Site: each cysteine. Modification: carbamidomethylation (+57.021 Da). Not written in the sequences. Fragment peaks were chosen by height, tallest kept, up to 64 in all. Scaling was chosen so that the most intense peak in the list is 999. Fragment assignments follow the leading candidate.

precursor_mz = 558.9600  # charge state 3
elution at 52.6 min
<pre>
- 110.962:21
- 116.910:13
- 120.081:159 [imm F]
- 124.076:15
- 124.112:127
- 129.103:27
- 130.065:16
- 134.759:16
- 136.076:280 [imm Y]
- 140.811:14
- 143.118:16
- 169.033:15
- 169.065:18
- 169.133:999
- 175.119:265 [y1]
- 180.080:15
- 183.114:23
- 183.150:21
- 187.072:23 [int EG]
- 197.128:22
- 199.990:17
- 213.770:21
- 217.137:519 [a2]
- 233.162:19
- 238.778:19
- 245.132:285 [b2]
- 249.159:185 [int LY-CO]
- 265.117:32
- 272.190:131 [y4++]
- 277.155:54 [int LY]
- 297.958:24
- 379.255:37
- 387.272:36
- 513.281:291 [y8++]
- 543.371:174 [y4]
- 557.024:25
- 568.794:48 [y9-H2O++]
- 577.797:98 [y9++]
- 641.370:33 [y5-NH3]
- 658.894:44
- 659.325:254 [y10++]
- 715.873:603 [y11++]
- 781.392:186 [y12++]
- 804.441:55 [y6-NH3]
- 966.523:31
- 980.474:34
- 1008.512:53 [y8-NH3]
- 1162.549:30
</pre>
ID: LMLYEGFYDVLRR
Match probability: 0.99
Molecular formula: C78H119N19O20S
Precursor mass error: -1.1 ppm
Share of listed intensity explained: 68%
Cleavages seen: 7 of 12
Protein: Fanconi anemia group I protein (FANCI, Q9NVI1)
Location: 603-615
Order not fixed by the main ion series: G6-D9, V10-R12

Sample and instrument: Sample organism: Homo sapiens. Proteolytic enzyme: trypsin. Fragmentation was done with HCD.